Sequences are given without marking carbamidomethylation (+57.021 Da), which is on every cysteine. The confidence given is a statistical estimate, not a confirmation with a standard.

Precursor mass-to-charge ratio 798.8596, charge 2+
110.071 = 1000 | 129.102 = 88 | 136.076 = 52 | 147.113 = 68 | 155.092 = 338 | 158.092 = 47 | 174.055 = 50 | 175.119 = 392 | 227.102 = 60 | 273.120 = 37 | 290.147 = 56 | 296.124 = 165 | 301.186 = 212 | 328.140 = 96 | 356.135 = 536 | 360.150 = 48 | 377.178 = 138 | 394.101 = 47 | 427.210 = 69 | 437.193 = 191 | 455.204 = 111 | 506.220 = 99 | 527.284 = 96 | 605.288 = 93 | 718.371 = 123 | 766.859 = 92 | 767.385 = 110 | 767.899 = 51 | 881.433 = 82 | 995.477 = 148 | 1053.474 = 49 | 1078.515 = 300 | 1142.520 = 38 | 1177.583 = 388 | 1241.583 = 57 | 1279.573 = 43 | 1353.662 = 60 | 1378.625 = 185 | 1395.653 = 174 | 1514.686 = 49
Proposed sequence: HW(+31.99)VM(+15.99)NYLVESDR [0.90]
Modifications: dioxidation on W2 and oxidation on M4; Molecular formula: C69H101N19O23S; Theoretical neutral mass: 1595.7038 Da; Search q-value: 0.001; Organism: Spodoptera frugiperda; Residues whose order the peaks leave open: H1-W2
Ion assignments:
ion	m/z
y1	175.119
y2	290.147
y3	377.178
y4	506.220
y5	605.288
y6	718.371
y7	881.433
y8	995.477
y9	1142.520
y10	1241.583
b2	356.135
b3	455.204
y1-NH3	158.092
y2-NH3	273.120
y3-NH3	360.150
y9-CH4SO	1078.515
y10-CH4SO	1177.583
y11-CH4SO	1395.653
b3-H2O	437.193
a2	328.140
a3	427.210
prec-CH4SO++	766.859
H immonium	110.071
Y immonium	136.076

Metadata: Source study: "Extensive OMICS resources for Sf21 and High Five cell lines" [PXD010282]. Species in the dataset: Spodoptera frugiperda and Trichoplusia ni. Sample details: strain: Sf21; material: cells; extract: tryptic peptides, high pH reversed-phase prefractionated; method: MaxQuant Andromeda peak list, HCD FTMS. Digestion of the proteins employed trypsin. Multiply charged fragments may be listed at their singly charged m/z, since the data were charge-deconvoluted.